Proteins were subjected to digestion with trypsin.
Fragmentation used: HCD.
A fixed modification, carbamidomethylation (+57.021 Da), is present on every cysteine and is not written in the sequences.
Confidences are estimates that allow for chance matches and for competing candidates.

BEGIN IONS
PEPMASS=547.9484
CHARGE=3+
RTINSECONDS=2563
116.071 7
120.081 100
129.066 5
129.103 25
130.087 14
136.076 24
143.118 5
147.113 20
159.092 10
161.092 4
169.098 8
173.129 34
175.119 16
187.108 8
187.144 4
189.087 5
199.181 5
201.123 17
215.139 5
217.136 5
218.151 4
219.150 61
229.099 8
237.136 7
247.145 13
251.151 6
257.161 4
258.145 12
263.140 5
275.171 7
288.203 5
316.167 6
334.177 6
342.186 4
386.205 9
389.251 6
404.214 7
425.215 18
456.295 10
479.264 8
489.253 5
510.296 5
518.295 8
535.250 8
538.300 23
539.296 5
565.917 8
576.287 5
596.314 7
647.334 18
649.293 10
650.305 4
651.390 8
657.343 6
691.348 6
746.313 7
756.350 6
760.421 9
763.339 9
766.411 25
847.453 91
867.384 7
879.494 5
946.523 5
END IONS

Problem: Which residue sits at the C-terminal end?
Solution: K = lysine.

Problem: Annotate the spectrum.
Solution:
| m/z | ion |
|---|---|
| 147.113 | y1 +K |
| 275.171 | y2 +Q |
| 404.214 | y3 +E |
| 535.250 | y4 +M |
| 649.293 | y5 +N |
| 763.339 | y6 +N |
| 189.087 | b2 +ST |
| 425.215 | b4 +VH |
| 538.300 | b5 +L |
| 651.390 | b6 +I |
| 766.411 | b7 +D |
| 879.494 | b8 +L |
| 129.103 | y1-H2O |
| 130.087 | y1-NH3 |
| 257.161 | y2-H2O |
| 258.145 | y2-NH3 |
| 386.205 | y3-H2O |
| 746.313 | y6-NH3 |
| 161.092 | a2 |
| 479.264 | internal HLID |

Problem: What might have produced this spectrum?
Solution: STVHLIDLNNMEQK (very high)
Probably co-isolated: FVSLEETIR (2+), giving y1 175.119, b2 247.145, y2 288.203, b3 334.177, y3 389.251, y4 518.295, y5 647.334, y6 760.421, y7 847.453, y8 946.523